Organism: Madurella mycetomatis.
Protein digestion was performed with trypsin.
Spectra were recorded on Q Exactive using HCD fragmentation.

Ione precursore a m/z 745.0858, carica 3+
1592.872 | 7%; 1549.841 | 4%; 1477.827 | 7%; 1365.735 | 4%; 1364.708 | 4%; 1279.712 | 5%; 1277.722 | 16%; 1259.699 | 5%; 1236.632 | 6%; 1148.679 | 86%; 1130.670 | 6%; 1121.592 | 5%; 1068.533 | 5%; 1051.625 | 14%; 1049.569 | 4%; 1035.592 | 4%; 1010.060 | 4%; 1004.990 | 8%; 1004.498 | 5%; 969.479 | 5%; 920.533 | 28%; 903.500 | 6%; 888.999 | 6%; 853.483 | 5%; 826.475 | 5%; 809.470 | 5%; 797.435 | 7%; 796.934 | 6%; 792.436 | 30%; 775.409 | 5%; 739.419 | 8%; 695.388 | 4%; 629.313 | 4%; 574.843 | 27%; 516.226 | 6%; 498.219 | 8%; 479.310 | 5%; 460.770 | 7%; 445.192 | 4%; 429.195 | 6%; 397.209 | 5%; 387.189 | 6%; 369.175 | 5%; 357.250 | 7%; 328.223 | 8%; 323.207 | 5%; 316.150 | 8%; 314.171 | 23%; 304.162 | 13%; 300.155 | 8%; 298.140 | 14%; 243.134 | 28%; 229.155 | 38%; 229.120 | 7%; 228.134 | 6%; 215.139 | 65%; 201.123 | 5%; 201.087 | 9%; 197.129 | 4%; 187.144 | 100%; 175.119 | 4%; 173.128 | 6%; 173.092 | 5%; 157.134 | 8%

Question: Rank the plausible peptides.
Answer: TLLEAIDSIEPPKRPTDKPL
Assignment confidence: high
Other candidates: none

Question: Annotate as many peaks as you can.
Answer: a2 = 187.144, y10 = 1148.679, b2 = 215.139, y2 = 229.155, internal LE = 243.134, y10^2 = 574.843, internal LEA = 314.171, y11 = 1277.722, internal IDS-H2O = 298.140, y9 = 1051.625, internal EA = 201.087, b3 = 328.223, internal AID = 300.155, internal IDS = 316.150, y13^2 = 739.419, y13 = 1477.827, internal ID = 229.120, y3 = 357.250, y14 = 1592.872, y14^2+i = 797.435, y10-H2O = 1130.670, y16^2 = 888.999, internal AIDS = 387.189, internal SI-CO = 173.128, internal EAID = 429.195, y14^2 = 796.934, internal SI = 201.123, y7 = 826.475, y15^2 = 853.483, internal PPKR = 479.310, internal PPK = 323.207, internal EA-CO = 173.092, y18^2 = 1010.060, b13-H2O^2 = 695.388, internal DSIE = 445.192, b2-H2O = 197.129

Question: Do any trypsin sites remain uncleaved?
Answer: After K13; 1 in total.